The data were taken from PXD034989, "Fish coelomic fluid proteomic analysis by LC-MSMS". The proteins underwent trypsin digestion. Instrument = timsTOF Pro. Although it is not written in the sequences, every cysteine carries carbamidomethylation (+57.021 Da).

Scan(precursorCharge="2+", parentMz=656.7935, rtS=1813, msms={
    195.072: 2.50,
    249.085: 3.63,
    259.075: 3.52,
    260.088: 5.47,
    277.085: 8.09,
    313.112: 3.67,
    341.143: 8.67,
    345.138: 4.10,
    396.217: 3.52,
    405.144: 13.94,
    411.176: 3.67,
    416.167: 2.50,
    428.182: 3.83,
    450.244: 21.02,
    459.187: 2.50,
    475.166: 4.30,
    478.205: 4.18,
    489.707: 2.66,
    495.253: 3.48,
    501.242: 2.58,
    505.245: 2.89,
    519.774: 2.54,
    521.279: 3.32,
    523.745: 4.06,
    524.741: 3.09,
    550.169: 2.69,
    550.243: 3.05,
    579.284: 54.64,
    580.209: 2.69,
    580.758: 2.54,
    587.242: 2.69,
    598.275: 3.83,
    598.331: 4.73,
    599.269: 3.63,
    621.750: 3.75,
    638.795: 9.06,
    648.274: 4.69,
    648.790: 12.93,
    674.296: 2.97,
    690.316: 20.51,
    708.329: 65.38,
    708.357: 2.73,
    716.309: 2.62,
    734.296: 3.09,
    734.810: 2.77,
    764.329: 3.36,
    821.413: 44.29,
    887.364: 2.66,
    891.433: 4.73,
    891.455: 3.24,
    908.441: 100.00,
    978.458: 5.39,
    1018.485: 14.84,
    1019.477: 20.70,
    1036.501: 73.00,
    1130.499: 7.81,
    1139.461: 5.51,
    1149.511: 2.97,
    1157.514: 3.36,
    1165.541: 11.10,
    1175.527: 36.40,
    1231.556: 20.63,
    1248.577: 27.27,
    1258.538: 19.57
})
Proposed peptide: M[+15.9949]EQSLEEFQR, very high
Modifications: oxidation on M1
Explained intensity: 64%
Order not shown by the fragments: F8-R10
Labelled peaks:
259.075  b2-H2O
277.085  b2
341.143  b3-CH4SO
345.138  internal-EQS
405.144  b3
450.244  y3
579.284  y4
587.242  b5-H2O
648.274  precursor-NH3^2
690.316  y5-H2O
708.329  y5
734.296  b6
821.413  y6
908.441  y7
1018.485  y8-H2O
1019.477  y8-NH3
1036.501  y8
1165.541  y9